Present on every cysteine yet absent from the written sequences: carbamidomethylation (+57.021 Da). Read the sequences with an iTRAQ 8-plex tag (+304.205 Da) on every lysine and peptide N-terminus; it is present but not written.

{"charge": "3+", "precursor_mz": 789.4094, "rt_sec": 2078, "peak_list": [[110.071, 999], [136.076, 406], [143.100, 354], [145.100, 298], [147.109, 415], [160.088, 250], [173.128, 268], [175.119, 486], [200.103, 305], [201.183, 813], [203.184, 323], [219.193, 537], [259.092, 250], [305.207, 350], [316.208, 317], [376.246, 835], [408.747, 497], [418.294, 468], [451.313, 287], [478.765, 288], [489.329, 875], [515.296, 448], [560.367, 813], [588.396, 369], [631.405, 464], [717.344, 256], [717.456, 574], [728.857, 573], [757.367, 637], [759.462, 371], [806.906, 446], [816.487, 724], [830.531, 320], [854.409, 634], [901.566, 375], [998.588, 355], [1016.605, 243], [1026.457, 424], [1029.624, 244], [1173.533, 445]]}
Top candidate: ALAAQGLSIFGDHSDVM[+15.9949]SAR
Estimated confidence: 90%
Modifications: oxidation on M17
Error: +2.6 ppm
Intensity explained: 41%
Source protein: Pyruvate-flavodoxin oxidoreductase (MAE_38140, B0JPR2)
Protein positions: 116-135
Protein's organism: Microcystis aeruginosa
Stretches of unproven order: L7-S8, I9-A19
Peak labels: immonium H at 110.071 | y(1) at 175.119 | b(1) at 376.246 | b(2) at 489.329 | b(3) at 560.367 | b(4) at 631.405 | y(7)-64 at 717.344 | b(5) at 759.462 | b(6) at 816.487 | y(8)-64 at 854.409 | b(8)-18 at 998.588 | b(8) at 1016.605 | y(10)-64 at 1026.457

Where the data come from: The sample material stems from Microcystis aeruginosa. Sample conditions: strain: FACHB-905; material: cells; medium: BG-11 with varied phosphorus; time: 7 days; mixed conditions: phosphorus 5.4 mg/L (2 replicates), 0.054 mg/L (3 replicates), 0 mg/L (3 replicates); fraction: SCX fraction 10. Proteolysis: trypsin. MS2 spectra: HCD, acquired on Q Exactive HF.